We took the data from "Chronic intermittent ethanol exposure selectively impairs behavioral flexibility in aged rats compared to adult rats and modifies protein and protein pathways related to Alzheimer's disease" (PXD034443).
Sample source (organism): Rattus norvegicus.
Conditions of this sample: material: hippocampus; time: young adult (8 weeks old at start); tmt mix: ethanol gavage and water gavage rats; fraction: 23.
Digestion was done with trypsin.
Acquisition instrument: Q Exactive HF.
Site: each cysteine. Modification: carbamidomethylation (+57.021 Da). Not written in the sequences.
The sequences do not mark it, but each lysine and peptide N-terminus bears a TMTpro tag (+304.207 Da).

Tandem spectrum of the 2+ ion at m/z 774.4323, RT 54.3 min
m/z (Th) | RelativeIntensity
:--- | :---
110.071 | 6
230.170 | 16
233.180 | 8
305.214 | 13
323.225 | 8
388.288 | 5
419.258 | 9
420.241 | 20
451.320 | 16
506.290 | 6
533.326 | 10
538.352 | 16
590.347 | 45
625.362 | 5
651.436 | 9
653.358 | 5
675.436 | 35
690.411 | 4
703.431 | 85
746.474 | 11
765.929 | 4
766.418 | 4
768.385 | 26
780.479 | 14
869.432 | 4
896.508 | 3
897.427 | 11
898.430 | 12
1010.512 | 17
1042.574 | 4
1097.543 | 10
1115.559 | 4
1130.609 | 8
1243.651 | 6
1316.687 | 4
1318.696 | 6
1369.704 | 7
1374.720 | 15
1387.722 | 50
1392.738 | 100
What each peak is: cleaved tag at 305.214 | b(1) at 419.258 | y(1) at 451.320 | b(2) at 506.290 | y(2) at 538.352 | a(3) at 625.362 | y(3) at 651.436 | b(3) at 653.358 | b(4) at 768.385 | y(4) at 780.479 | a(5) at 869.432 | b(5) at 897.427 | b(5) M+1 at 898.430 | b(6) at 1010.512 | y(6) at 1042.574 | b(7) at 1097.543
Ranked matches:
- NSFDELSK - firm, 99%
Elemental formula: C56[13C]14H112N12[15N]4O22; Precursor mass error: +0.8 ppm; Backbone bonds with an ion: 7 of 7; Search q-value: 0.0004; Taxon: Rattus norvegicus; Residues the ladder does not order: none